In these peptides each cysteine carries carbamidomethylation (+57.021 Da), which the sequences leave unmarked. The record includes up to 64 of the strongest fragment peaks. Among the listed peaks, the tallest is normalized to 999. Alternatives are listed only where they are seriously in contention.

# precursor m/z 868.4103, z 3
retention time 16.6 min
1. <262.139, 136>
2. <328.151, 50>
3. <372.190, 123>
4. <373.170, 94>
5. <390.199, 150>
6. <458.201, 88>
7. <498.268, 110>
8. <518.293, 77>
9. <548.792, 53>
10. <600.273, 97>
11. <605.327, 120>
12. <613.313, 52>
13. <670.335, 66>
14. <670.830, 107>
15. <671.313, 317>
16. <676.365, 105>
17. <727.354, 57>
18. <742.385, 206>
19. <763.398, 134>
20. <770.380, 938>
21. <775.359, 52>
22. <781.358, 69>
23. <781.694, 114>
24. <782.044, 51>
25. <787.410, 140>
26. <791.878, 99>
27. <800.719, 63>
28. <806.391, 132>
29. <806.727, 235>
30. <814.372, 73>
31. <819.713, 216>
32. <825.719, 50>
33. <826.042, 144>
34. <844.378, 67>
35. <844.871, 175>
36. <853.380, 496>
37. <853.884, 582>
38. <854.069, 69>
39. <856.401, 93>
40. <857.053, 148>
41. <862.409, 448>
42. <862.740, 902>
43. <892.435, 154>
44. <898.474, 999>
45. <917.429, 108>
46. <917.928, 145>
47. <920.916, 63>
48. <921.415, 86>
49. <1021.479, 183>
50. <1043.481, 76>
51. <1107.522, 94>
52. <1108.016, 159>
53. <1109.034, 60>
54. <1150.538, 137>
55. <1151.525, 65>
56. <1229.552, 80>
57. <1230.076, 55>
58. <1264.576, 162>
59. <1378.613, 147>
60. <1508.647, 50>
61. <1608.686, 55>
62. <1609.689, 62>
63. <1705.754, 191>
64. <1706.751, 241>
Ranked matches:
1. ADRDAAAVKPTENNEEESASKQDK, probability 0.99
Chemical formula: C104H171N33O45
Cleavages seen: 19 of 23
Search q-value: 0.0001
Species: Mus musculus
Precursor neutral mass: 2602.209 Da
Order taken from the database: A1-D2, R3-D4, D23-K24
Matched peaks: 262.14: y2, 390.20: y3, 518.29: y4, 605.33: y5, 676.37: y6, 763.40: y7, 892.44: y8, 1021.48: y9, 1150.54: y10, 1264.58: y11, 1378.61: y12, 1608.69: y14, 1705.75: y15, 853.38: y15++, 917.43: y16++, 806.39: y22+++, 458.20: b4, 600.27: b6, 671.31: b7, 770.38: b8, 898.47: b9, 498.27: b10++, 548.79: b11++, 613.31: b12++, 670.34: b13++, 727.35: b14++, 791.88: b15++, 856.40: b16++, 920.92: b17++, 1043.48: b20++, 1107.52: b21++, 372.19: y3-H2O, 373.17: y3-NH3, 844.38: y15-H2O++, 844.87: y15-NH3++, 742.39: a8, 862.41: p-H2O+++, 862.74: p-NH3+++, 328.15: int. PTE, 806.73: y22+++ M+1, 853.88: y15++ M+1, 917.93: y16++ M+1, 921.42: b17++ M+1, 1108.02: b21++ M+1, 1609.69: y14 M+1, 1706.75: y15 M+1

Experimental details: The sample was taken from Mus musculus. Sample conditions: strain: B16F10; material: cells; genotype: stable expression of TurboID-MFN2; extract: streptavidin pull-down of biotinylated proteins. The protease here was trypsin. Data were collected with HCD fragmentation on Q Exactive.